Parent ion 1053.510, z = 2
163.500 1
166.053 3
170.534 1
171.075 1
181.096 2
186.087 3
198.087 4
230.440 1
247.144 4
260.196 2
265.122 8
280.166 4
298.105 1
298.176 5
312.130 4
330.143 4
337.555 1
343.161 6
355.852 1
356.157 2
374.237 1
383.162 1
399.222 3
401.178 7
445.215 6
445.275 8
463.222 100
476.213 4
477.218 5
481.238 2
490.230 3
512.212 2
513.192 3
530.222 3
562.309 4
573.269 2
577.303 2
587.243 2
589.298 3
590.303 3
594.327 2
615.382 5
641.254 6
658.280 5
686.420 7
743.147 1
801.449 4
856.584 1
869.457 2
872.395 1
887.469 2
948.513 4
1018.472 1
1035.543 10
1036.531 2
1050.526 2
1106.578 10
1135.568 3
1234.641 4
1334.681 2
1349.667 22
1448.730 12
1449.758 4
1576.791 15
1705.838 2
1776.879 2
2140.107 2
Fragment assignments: 186.09 = int(NA); 198.09 = b2-H2O; 260.20 = y2; 312.13 = b3-H2O; 330.14 = b3; 343.16 = int(VDQ); 374.24 = y3; 383.16 = b4-H2O; 401.18 = b4; 445.28 = y4; 512.21 = b5-H2O; 513.19 = b5-NH3; 530.22 = b5; 587.24 = b6; 615.38 = y6; 641.25 = b7-NH3; 658.28 = b7; 686.42 = y7; 801.45 = y8; 948.51 = y9; 1035.54 = y10; 1106.58 = y11; 1234.64 = y12; 1349.67 = y13; 1448.73 = y14; 1576.79 = y16; 1705.84 = y17; 1776.88 = y18
Possible identities: {"[Carbamidomethyl]-GTNAEGAVDQASFDAGIANIK": "uncertain"}

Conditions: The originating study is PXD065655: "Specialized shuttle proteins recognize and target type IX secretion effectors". Derived from Flavobacterium johnsoniae. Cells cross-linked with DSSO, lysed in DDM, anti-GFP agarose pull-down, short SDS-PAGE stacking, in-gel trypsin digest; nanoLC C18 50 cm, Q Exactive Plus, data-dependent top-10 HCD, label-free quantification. Experimental condition: strain: CJ1827 (streptomycin-resistant derivative of ATCC 17061); material: cell lysate; medium: Casitone Yeast Extract (CYE); extract: anti-GFP co-immunoprecipitation after DSSO cross-linking. Protease for the digest: trypsin. Data acquired on Q Exactive Plus. Fragment peaks have been charge-reduced to 1+ wherever their charge could be determined.